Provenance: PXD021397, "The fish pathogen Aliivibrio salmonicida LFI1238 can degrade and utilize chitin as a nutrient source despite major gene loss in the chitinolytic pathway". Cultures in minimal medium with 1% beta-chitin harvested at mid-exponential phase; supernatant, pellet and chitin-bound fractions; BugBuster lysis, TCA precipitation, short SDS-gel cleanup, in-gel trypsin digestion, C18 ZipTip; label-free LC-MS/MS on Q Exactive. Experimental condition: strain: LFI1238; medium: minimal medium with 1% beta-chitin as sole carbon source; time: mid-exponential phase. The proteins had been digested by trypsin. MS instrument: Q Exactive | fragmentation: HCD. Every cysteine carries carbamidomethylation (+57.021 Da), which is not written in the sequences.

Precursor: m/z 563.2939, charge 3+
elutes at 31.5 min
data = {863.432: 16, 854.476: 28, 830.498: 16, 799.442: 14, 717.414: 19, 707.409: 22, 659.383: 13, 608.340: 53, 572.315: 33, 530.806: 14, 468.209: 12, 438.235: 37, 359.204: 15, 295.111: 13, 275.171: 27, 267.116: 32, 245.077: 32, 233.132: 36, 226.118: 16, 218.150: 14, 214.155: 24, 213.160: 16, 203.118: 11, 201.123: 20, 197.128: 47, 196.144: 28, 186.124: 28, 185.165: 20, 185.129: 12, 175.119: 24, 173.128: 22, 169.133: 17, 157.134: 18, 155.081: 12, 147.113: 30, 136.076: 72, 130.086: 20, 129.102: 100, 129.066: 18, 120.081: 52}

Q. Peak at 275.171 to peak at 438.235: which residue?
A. Spacing 163.064 -> tyrosine (Y), residue mass 163.063.

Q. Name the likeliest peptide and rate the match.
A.
* QIDEYGKFVGIYGAK [0.99]

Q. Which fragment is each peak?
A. 120.08 -> immonium F, 129.10 -> y1-H2O, 130.09 -> y1-NH3, 136.08 -> immonium Y, 147.11 -> y1, 201.12 -> y2-NH3, 214.16 -> a2, 218.15 -> y2, 275.17 -> y3, 438.24 -> y4, 468.21 -> b4-H2O, 608.34 -> y6, 707.41 -> y7, 854.48 -> y8

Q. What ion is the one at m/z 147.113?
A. Assignment for m/z 147.113: y1, i.e. the last residue (K), charge 1+.

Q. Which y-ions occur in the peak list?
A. y1, y2, y3, y4, y6, y7 and y8.

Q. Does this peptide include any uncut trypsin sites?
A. 1, located after K7.